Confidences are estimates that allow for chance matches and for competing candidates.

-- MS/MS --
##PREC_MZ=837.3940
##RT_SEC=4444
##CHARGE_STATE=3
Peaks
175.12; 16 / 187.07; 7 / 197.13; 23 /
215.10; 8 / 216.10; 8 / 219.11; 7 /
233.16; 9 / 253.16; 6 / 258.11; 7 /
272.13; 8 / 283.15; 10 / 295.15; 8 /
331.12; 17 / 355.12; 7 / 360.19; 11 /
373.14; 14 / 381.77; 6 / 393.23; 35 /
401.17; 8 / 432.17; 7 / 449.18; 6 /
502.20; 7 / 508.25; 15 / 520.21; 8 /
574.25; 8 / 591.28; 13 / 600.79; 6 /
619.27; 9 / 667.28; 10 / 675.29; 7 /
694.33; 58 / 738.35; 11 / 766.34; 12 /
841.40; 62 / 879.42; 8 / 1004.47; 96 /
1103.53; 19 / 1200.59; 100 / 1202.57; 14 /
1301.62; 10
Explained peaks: 175.12 = y1 +R | 393.23 = y3 +FA | 508.25 = y4 +D | 694.33 = y5 +W | 841.40 = y6 +F | 1004.47 = y7 +Y | 1103.53 = y8 +V | 1200.59 = y9 +P | 600.79 = y9 2+ | 1301.62 = y10 +T | 215.10 = b2 +VD | 272.13 = b3 +G | 401.17 = b4 +E | 619.27 = b6 +AF | 766.34 = b7 +F | 879.42 = b8 +I | 591.28 = a6 | 738.35 = a7 | 187.07 = GE internal | 197.13 = PV internal | 216.10 = TN internal | 219.11 = AF internal | 258.11 = GEA internal | 295.15 = FF internal | 331.12 = TND internal | 360.19 = PVY internal | 373.14 = DGEA internal | 432.17 = TNDT internal
Proposed peptide: VDGEAFFITNDTPVYFWDFAR
Posterior probability: 99%
Modifications: none
Formula: C120H160N26O34
Calculated mass: 2509.1590 Da
Precursor mass error: +0.5 ppm
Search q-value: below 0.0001
Order not shown by the fragments: V1-D2, A5-F6, T9-D11, F19-A20

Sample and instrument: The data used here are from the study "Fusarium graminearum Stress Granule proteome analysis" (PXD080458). The analysed material came from Fusarium graminearum. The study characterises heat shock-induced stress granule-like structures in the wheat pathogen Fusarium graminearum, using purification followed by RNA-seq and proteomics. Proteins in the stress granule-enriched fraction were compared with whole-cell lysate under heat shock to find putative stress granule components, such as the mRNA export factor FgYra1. Sample details: extract: stress granule-enriched fraction. The digest was prepared with trypsin. Source instrument: Q Exactive.